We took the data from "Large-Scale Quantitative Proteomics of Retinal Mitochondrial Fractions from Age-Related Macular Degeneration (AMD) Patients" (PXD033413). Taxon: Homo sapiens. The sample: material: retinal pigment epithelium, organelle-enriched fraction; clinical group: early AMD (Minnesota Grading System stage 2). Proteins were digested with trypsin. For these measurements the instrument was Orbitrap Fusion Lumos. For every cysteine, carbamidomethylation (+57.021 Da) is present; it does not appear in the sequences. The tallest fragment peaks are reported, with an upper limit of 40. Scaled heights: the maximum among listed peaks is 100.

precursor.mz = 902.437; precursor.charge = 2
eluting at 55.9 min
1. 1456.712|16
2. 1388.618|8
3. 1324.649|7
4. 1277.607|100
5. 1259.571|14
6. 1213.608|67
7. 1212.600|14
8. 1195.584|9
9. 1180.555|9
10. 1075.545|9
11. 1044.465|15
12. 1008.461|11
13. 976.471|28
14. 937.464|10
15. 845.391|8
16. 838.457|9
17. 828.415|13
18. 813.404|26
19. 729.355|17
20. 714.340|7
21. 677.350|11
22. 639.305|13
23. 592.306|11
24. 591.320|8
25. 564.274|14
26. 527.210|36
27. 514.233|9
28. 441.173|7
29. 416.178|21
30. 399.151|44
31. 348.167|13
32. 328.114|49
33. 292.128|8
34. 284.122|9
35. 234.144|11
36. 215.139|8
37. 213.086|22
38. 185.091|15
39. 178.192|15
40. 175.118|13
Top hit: [Gln->pyro-Glu]-QVHPFHVYPQPGMQR
P(correct): 90%
Chemical formula: C83H118N24O20S; Theoretical neutral mass: 1802.8675 Da; Backbone bonds with an ion: 6 of 14; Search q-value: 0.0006; Taxon: Homo sapiens
Assignments: y1 = 175.118, b3 = 348.167, b6 = 729.355, y7 = 813.404, b7 = 828.415, y8 = 976.471, y9 = 1075.545, y10-NH3 = 1195.584, y10 = 1212.600, y12 = 1456.712